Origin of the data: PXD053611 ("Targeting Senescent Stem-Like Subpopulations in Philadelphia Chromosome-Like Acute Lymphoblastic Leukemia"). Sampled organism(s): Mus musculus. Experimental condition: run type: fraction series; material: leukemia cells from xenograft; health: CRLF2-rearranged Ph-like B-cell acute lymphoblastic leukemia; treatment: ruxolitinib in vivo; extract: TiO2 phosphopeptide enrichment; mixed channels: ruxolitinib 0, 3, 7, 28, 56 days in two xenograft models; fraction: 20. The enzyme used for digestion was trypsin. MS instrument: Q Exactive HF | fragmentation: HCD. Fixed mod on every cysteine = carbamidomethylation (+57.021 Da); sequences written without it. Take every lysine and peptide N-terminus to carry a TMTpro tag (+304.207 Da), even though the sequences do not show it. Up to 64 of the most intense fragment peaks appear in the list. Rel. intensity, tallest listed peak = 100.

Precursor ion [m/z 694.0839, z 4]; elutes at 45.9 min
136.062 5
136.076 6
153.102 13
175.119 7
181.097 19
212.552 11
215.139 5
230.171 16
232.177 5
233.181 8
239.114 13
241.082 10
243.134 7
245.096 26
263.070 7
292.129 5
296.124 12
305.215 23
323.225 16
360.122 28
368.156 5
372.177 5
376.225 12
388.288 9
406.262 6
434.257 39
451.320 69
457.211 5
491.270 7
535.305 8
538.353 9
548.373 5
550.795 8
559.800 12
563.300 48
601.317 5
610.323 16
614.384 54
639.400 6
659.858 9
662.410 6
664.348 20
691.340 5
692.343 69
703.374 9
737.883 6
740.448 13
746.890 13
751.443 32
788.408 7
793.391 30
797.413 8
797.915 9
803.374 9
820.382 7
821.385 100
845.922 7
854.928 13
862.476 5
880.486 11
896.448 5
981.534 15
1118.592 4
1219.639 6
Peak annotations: y1 +K at 451.320, y2 +Y at 614.384, y3 +H at 751.443, y3^2 at 376.225, y4 +E at 880.486, y5 +T at 981.534, y5^2 at 491.270, y6 +H at 1118.592, y6^2 at 559.800, y7 +T at 1219.639, y7^2 at 610.323, y8^2 +V at 659.858, y9^2 +S at 703.374, y10^2 +S at 746.890, y11^2 +T at 797.413, y12^2 +D at 854.928, b1 +E at 434.257, b2 +E at 563.300, b3 +E at 692.343, b4 +E at 821.385, y4-H2O at 862.476, y6-H2O^2 at 550.795, y7-H2O^2 at 601.317, y10-H2O^2 at 737.883, y11-H2O^2 at 788.408, y12-H2O^2 at 845.922, b4-H2O at 803.374, a1 at 406.262, a2 at 535.305, a3 at 664.348, a4 at 793.391, internal TH at 239.114, internal PM(ox) at 245.096, internal M(ox)D at 263.070, internal PM(ox)D at 360.122, internal HTE at 368.156, imm. Y at 136.076, whole tag at 305.215, y11^2 M+1 at 797.915
Best candidate: EEEEPM(ox)DTSSVTHTEHYK, 99%
Chemical formula: C105[13C]14H183N25[15N]4O44S | Theoretical neutral mass: 2772.3046 Da | Taxon: Mus musculus | Neutral mass: 2772.306 Da | Stretches of unproven order: P5-M6